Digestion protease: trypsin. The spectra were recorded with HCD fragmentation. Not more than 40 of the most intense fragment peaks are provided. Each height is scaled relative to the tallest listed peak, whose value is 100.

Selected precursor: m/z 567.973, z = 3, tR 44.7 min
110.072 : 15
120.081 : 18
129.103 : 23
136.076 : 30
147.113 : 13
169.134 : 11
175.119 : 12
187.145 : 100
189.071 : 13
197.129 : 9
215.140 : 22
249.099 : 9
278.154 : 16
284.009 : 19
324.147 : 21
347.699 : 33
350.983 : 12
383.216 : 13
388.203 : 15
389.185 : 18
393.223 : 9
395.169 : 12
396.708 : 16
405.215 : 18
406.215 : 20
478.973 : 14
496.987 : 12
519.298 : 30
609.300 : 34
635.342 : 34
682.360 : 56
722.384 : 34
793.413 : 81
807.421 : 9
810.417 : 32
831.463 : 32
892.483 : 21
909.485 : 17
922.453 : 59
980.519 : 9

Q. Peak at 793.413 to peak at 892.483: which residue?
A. For a gap of 99.070, the match is valine (V), with residue mass 99.068.

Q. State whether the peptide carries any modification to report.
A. No reportable modification.

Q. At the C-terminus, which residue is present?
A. That is lysine (K).

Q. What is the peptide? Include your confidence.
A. TIEHQIAVQYLQMK
Probability: 0.99

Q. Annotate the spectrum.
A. 110.072 is immonium H; 129.103 is y1-H2O; 136.076 is immonium Y; 147.113 is y1; 187.145 is a2; 197.129 is b2-H2O; 215.140 is b2; 278.154 is y2; 388.203 is b7-H2O(2+); 389.185 is y3-NH3; 395.169 is internal EHQ; 405.215 is internal QYL; 406.215 is y3; 519.298 is y4; 609.300 is b5; 682.360 is y5; 722.384 is b6; 793.413 is b7; 810.417 is y6; 892.483 is b8; 909.485 is y7; 980.519 is y8

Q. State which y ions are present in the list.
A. y1, y2, y3, y4, y5, y6, y7 and y8.

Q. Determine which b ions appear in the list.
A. b2, b5, b6, b7 and b8.